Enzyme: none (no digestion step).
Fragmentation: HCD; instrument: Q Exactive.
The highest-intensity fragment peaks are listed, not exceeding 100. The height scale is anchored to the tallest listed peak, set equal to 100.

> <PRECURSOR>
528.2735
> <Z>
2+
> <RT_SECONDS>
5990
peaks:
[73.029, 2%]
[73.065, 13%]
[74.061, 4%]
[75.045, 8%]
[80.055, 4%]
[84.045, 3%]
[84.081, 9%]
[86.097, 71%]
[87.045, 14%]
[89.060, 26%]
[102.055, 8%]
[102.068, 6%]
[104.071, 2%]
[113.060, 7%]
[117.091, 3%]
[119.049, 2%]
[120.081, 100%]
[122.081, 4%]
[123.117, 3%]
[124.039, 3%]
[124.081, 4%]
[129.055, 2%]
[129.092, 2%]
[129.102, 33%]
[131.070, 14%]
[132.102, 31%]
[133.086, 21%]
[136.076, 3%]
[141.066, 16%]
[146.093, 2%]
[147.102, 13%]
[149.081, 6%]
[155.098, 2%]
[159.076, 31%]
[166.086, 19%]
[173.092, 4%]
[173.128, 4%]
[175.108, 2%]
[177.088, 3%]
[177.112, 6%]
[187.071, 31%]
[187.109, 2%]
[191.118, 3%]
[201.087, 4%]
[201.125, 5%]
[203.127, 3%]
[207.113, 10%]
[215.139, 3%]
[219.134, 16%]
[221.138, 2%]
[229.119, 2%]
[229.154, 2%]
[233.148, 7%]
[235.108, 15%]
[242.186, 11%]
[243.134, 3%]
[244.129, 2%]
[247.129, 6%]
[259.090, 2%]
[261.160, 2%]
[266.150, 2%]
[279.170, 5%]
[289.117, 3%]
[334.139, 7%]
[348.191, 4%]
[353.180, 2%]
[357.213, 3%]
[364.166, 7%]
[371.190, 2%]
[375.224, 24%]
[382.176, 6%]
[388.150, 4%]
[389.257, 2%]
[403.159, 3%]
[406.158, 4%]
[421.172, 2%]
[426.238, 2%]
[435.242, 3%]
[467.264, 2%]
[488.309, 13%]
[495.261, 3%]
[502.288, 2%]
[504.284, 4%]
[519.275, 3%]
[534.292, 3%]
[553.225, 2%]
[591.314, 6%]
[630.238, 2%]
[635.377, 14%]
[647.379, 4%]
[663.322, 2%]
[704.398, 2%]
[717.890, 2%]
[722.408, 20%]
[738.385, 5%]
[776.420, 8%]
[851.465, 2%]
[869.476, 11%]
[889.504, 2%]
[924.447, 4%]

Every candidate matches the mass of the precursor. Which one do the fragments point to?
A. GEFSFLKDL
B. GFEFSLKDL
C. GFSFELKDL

A fits best. b and y ions matched to peaks: 12 for A, 8 for B and 6 for C.

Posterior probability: 0.99
Fragment ions: imm E-H2O at 84.045, imm K-NH3 at 84.081, imm L/I at 86.097, imm E at 102.055, imm F at 120.081, y1 at 132.102, a2 at 159.076, b2 at 187.071, FS-CO internal at 207.113, y2-H2O at 229.119, FS internal at 235.108, LK internal at 242.186, KD internal at 244.129, y2 at 247.129, FL internal at 261.160, b3 at 334.139, SFL internal at 348.191, y3-H2O at 357.213, FSF-H2O internal at 364.166, y3 at 375.224, FSF internal at 382.176, FLK internal at 389.257, b4-H2O at 403.159, b4 at 421.172, y7-H2O++ at 426.238, y7++ at 435.242, y4 at 488.309, FSFL internal at 495.261, FLKD internal at 504.284, y5 at 635.377, y6-H2O at 704.398, y6 at 722.408, y7-H2O at 851.465, y7 at 869.476, b8 at 924.447
Probable second peptide in the scan: KEYLIELF/2 at m/z 527.79, with y1 at 166.086, y2 at 279.170, b4 at 534.292, b5 at 647.379, b6 at 776.420, b7 at 889.504